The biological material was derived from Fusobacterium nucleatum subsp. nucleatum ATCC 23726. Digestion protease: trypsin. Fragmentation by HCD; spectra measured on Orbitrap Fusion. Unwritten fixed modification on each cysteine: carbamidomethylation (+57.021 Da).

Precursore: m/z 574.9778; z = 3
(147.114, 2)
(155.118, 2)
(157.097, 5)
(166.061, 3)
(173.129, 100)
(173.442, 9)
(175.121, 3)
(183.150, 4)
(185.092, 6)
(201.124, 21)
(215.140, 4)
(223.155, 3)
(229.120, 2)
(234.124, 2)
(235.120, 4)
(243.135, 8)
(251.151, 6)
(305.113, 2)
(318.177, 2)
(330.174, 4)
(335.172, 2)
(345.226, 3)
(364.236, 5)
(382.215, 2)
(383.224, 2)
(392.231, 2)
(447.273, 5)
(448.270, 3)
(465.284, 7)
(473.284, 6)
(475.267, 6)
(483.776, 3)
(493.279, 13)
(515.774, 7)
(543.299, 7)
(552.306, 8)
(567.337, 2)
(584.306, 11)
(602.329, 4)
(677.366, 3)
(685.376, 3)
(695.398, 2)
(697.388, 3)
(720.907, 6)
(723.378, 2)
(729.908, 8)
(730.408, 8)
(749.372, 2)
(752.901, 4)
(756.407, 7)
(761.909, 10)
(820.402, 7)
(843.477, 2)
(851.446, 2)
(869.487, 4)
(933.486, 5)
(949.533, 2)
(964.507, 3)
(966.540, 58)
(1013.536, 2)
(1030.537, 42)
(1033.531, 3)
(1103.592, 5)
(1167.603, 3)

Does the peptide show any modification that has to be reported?
Yes. The peptide carries the following: oxidation on M10.

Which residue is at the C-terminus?
R = arginine.

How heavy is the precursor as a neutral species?
Result 1721.912 Da; calc: (m/z − 1.00728) × 3.

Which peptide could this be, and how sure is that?
TVELIHPIAM[Oxidation]EQGLR (99%)

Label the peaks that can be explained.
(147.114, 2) [?]
(155.118, 2) [?]
(157.097, 5) [?]
(166.061, 3) [?]
(173.129, 100) [a2]
(173.442, 9) [?]
(175.121, 3) [y1]
(183.150, 4) [?]
(185.092, 6) [?]
(201.124, 21) [b2]
(215.140, 4) [int. EL-CO]
(223.155, 3) [int. IH-CO]
(229.120, 2) [int. VE]
(234.124, 2) [?]
(235.120, 4) [int. HP]
(243.135, 8) [int. EL]
(251.151, 6) [int. IH]
(305.113, 2) [?]
(318.177, 2) [?]
(330.174, 4) [?]
(335.172, 2) [?]
(345.226, 3) [y3]
(364.236, 5) [int. LIH]
(382.215, 2) [?]
(383.224, 2) [?]
(392.231, 2) [?]
(447.273, 5) [?]
(448.270, 3) [?]
(465.284, 7) [?]
(473.284, 6) [y4]
(475.267, 6) [?]
(483.776, 3) [y9-CH4SO 2+]
(493.279, 13) [int. ELIH]
(515.774, 7) [y9 2+]
(543.299, 7) [?]
(552.306, 8) [b10-H2O 2+]
(567.337, 2) [?]
(584.306, 11) [y10 2+]
(602.329, 4) [y5]
(677.366, 3) [?]
(685.376, 3) [?]
(695.398, 2) [?]
(697.388, 3) [y12 2+]
(720.907, 6) [?]
(723.378, 2) [?]
(729.908, 8) [y13-CH4SO 2+]
(730.408, 8) [y13-CH4SO 2+ iso1]
(749.372, 2) [y6]
(752.901, 4) [y13-H2O 2+]
(756.407, 7) [y7-CH4SO]
(761.909, 10) [y13 2+]
(820.402, 7) [y7]
(843.477, 2) [?]
(851.446, 2) [?]
(869.487, 4) [y8-CH4SO]
(933.486, 5) [y8]
(949.533, 2) [?]
(964.507, 3) [?]
(966.540, 58) [y9-CH4SO]
(1013.536, 2) [?]
(1030.537, 42) [y9]
(1033.531, 3) [?]
(1103.592, 5) [b10-H2O]
(1167.603, 3) [y10]

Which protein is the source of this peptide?
Elongation factor Tu (tuf, Q8R603), residues 360 to 374.